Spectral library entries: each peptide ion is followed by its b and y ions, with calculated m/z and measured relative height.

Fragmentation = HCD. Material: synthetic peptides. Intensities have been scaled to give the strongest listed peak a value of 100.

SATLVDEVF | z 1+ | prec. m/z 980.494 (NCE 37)
159.076 21 b2
166.086 4 y1
260.124 100 b3
265.155 3 y2
373.208 24 b4
394.197 1 y3
472.277 6 b5
587.304 3 b6
716.346 1 b7

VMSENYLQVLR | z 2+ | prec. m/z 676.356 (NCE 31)
175.119 10 y1
231.116 18 b2
288.203 9 y2
318.148 5 b3
387.271 11 y3
447.191 1 b4
515.330 19 y4
626.821 1 y10²⁺
628.414 32 y5
724.297 2 b6
791.477 20 y6
905.520 33 y7
1034.563 16 y8
1121.595 100 y9
1252.635 11 y10

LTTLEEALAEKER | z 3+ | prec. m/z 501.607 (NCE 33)
175.119 38 y1
215.139 92 b2
304.162 13 y2
316.187 13 b3
408.732 15 y7²⁺
432.257 29 y3
473.254 30 y8²⁺
537.775 61 y9²⁺
561.299 32 y4
594.317 71 y10²⁺
632.336 87 y5
644.841 100 y11²⁺
695.365 67 y12²⁺
745.420 54 y6
816.457 56 y7
945.500 45 y8
1074.543 49 y9

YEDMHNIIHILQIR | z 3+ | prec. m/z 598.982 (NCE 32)
175.119 25 y1
288.203 8 y2
293.113 44 b2
321.719 1 y5²⁺
390.248 56 y6²⁺
395.645 11 b6²⁺
408.140 42 b3
416.262 22 y3
446.790 10 y7²⁺
452.187 5 b7²⁺
503.332 3 y8²⁺
529.346 100 y4
560.353 23 y9²⁺
577.258 41 b9²⁺
628.883 67 y10²⁺
633.800 12 b10²⁺
642.430 96 y5
676.240 5 b5
690.342 4 b11²⁺
694.403 30 y11²⁺
751.917 95 y12²⁺
754.372 4 b12²⁺
779.489 87 y6
790.282 12 b6
816.438 40 y13²⁺
892.573 31 y7
903.367 32 b7
1005.657 12 y8
1016.451 29 b8
1119.700 16 y9
1153.510 2 b9

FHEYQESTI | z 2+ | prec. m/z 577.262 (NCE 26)
132.102 22 y1
233.150 19 y2
285.135 10 b2
577.283 100 y5
705.299 13 b5
834.342 30 b6
921.374 27 b7

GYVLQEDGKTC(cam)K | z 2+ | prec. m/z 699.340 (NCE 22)
147.113 11 y1
221.092 30 b2
307.143 15 y2
320.160 95 b3
408.191 26 y3
433.245 30 b4
483.221 11 y8²⁺
536.286 3 y4
539.763 80 y9²⁺
561.303 11 b5
589.298 68 y10²⁺
593.308 31 y5
670.829 5 y11²⁺
690.346 100 b6
708.334 33 y6
805.373 13 b7
837.377 58 y7
965.436 76 y8
990.489 13 b9
1078.520 68 y9
1091.537 11 b10
1251.567 12 b11

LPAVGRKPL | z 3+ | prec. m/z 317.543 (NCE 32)
132.102 1 y1
211.144 1 b2
229.155 21 y2
285.690 3 y5²⁺
335.224 16 y6²⁺
357.250 7 y3
370.742 23 y7²⁺
419.269 8 y8²⁺
570.372 73 y5
669.441 77 y6
722.467 4 b7
740.478 100 y7